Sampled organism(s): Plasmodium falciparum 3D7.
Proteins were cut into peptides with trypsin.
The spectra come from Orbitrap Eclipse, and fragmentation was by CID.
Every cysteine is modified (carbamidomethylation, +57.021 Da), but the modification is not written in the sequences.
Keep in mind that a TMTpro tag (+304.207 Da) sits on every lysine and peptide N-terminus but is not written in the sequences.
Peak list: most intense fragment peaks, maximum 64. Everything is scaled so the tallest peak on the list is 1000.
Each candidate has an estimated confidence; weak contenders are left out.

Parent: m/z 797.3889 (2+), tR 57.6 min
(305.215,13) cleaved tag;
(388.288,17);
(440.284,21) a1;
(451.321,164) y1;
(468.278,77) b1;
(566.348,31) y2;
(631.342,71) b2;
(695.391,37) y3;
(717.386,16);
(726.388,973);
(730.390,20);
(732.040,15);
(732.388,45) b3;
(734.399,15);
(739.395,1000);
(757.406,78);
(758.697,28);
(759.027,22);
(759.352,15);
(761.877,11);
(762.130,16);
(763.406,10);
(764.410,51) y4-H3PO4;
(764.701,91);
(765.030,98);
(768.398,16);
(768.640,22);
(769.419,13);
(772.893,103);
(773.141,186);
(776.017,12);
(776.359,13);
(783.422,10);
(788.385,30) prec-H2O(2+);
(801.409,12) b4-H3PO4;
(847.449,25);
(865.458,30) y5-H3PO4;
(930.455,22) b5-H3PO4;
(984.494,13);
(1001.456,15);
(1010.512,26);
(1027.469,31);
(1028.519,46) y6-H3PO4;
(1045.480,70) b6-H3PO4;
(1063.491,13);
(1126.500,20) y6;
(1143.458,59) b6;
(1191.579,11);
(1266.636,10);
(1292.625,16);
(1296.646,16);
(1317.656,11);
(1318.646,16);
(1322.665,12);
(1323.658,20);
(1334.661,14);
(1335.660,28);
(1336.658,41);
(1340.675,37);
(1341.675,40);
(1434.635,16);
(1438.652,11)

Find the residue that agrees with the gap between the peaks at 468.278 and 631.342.
A residue mass of 163.063, that of tyrosine (Y), matches the observed gap of 163.064.

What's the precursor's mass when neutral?
Taking the proton mass 1.00728 off the m/z and then multiplying by 2 gives 1592.763 Da.

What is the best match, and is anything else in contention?
YYTS[+79.9663]EDK (confident)

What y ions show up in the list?
y1, y2, y3 and y6.

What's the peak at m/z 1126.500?
That peak, m/z 1126.500, is y6: the last 6 residues (YTSEDK), charge 1+.

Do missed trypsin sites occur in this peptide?
No missed sites.

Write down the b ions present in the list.
b1, b2, b3 and b6.